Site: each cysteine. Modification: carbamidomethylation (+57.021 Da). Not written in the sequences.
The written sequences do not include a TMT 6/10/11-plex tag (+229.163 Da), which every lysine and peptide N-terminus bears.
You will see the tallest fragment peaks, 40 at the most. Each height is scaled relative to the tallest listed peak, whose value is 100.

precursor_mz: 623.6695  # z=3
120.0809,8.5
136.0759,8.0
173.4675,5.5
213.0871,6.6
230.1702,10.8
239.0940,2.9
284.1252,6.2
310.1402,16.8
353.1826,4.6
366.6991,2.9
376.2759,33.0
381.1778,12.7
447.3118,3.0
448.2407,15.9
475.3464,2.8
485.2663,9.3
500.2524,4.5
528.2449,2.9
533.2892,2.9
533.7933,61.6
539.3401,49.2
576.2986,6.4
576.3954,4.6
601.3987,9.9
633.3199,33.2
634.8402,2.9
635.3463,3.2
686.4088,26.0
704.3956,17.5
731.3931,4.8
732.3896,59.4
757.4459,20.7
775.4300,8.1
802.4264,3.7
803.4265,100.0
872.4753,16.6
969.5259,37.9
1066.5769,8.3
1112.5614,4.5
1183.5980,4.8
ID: W[Dioxidation]QGVAPPDAFYK
Reliability: 90%
PTMs: dioxidation on W1 | Elemental formula: C83[13C]8H131N17[15N]2O23 | Theoretical neutral mass: 1867.9874 Da | Precursor mass error: -0.4 ppm | Matched intensity: 91% | Protein's organism: Chlamydomonas reinhardtii | Stretches of unproven order: none
Peaks accounted for:
376.2759	y1
539.3401	y2
686.4088	y3
757.4459	y4
872.4753	y5
969.5259	y6
485.2663	y6 2+
1066.5769	y7
533.7933	y7 2+
448.2407	b1
576.2986	b2
633.3199	b3
732.3896	b4
803.4265	b5
1112.5614	b8
1183.5980	b9
704.3956	a4
775.4300	a5
213.0871	PD internal
284.1252	PDA internal
310.1402	PPD internal
381.1778	APPD internal
528.2449	PPDAF internal
120.0809	imm(F)
136.0759	imm(Y)
230.1702	intact tag

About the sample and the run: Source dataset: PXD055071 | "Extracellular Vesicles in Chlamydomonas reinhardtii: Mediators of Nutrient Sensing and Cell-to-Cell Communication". In terms of species, the sample is from Chlamydomonas reinhardtii. Experimental condition: material: extracellular vesicles from culture medium. Proteolytic enzyme: trypsin. Instrument = Orbitrap Fusion; fragmentation = HCD.